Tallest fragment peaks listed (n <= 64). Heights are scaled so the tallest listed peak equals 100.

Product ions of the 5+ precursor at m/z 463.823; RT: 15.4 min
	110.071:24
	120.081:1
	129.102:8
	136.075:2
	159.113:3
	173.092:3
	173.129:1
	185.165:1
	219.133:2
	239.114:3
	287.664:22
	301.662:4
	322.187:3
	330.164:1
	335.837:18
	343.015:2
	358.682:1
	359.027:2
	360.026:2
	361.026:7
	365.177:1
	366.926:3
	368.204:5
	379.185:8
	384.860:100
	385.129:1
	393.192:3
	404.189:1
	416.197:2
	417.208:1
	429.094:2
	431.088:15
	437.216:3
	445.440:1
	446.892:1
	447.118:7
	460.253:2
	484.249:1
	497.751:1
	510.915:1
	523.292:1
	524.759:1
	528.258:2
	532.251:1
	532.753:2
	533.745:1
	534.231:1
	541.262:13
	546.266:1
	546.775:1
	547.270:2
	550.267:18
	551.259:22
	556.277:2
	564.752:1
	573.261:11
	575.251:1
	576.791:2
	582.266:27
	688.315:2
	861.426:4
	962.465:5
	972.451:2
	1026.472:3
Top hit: HTM[Oxidation]RYKSQDPRNPHNDRF 0.99
Mods: oxidation on M3 | Calculated mass: 2314.0774 Da | Source protein: Transketolase (TKT, P29401) | Residues whose order the peaks leave open: H1-T2, M3-K6, S7-Q8, R11-N12, R17-F18
Assignments:
y9³⁺ 384.860
b9²⁺ 582.266
imm(H) 110.071
y4 551.259
b9-H2O²⁺ 573.261
internal-PRN 368.204
b2 239.114
y3 437.216
y2 322.187
y6²⁺ 393.192
y9²⁺ 576.791
y8²⁺ 528.258
imm(Y) 136.075
y5 688.315
imm(F) 120.081
b8²⁺ 524.759
b12³⁺ 510.915
y4-NH3 534.231
b6²⁺ 417.208

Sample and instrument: The study's record names Escherichia coli and Homo sapiens. Conditions of this sample: strain: A549; material: cells. Digestion: none; peptides measured without protease treatment. For these measurements the instrument was Orbitrap Exploris 480 and fragmentation was done by HCD.